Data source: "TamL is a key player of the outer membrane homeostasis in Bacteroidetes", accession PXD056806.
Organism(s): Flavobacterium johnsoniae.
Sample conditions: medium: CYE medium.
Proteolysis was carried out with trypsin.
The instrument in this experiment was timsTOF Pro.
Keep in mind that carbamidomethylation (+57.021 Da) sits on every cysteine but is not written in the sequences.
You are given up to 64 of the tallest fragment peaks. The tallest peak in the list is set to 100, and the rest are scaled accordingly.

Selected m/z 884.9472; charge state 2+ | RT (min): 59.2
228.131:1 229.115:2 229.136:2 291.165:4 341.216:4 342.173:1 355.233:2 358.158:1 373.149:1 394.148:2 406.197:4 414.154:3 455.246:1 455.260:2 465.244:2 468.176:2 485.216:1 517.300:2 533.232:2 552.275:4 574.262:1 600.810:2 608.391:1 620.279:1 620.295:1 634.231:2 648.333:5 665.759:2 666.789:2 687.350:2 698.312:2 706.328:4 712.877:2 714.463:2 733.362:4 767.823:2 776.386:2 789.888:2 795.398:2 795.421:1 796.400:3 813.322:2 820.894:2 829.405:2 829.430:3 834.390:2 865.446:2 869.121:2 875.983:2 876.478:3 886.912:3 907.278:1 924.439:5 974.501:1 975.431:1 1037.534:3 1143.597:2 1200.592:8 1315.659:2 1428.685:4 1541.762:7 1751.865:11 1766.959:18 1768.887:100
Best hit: INLNNYIEFNKDSGK (99%)
Modifications: none | Elemental formula: C78H121N21O26 | Monoisotopic mass: 1767.8792 Da | Error: +0.4 ppm | Matched intensity: 58% | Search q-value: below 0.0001 | Source protein: Carbohydrate family 9 binding domain-like (SAMN05444388_101140, A0A1M5FWE4) | Protein positions: 523-537 | Protein's organism: Flavobacterium johnsoniae
Peaks accounted for:
| m/z | ion |
|---|---|
| 228.131 | b2+ |
| 291.165 | y3+ |
| 341.216 | b3+ |
| 406.197 | y4+ |
| 455.260 | b4+ |
| 552.275 | b5-NH3+ |
| 600.810 | y10++ |
| 648.333 | y6+ |
| 706.328 | y12-NH3++ |
| 795.398 | y7+ |
| 924.439 | y8+ |
| 974.501 | b8+ |
| 1037.534 | y9+ |
| 1200.592 | y10+ |
| 1428.685 | y12+ |
| 1541.762 | y13+ |
| 1768.887 | p+ |